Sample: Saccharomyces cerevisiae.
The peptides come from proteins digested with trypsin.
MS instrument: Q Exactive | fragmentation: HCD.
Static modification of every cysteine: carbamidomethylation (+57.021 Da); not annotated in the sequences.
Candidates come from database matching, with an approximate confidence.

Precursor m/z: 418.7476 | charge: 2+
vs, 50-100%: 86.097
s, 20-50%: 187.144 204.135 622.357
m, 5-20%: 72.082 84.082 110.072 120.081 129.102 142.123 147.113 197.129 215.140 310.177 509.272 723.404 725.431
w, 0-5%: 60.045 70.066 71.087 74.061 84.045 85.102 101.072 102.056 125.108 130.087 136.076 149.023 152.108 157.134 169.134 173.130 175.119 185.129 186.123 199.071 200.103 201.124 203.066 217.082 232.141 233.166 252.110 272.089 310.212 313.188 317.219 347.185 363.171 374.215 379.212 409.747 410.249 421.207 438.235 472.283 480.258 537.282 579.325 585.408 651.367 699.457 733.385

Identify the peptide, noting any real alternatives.
LTLAQYK
Match confidence: 99%

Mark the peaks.
74.061 (imm. T); 84.045 (imm. Q-NH3); 84.082 (imm. K-NH3); 86.097 (imm. L/I); 101.072 (imm. Q); 129.102 (y1-H2O); 130.087 (y1-NH3); 136.076 (imm. Y); 147.113 (y1); 157.134 (internal-LA-CO); 185.129 (internal-LA); 187.144 (a2); 197.129 (b2-H2O); 200.103 (internal-AQ); 215.140 (b2); 310.177 (y2); 310.212 (b3-H2O); 313.188 (internal-LAQ); 409.747 (prec-H2O++); 421.207 (y3-NH3); 438.235 (y3); 509.272 (y4); 622.357 (y5); 723.404 (y6)

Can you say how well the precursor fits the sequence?
Using the theoretical m/z of 418.7475, one obtains an error of +0.3 ppm.

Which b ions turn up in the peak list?
b2.

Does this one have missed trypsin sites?
None.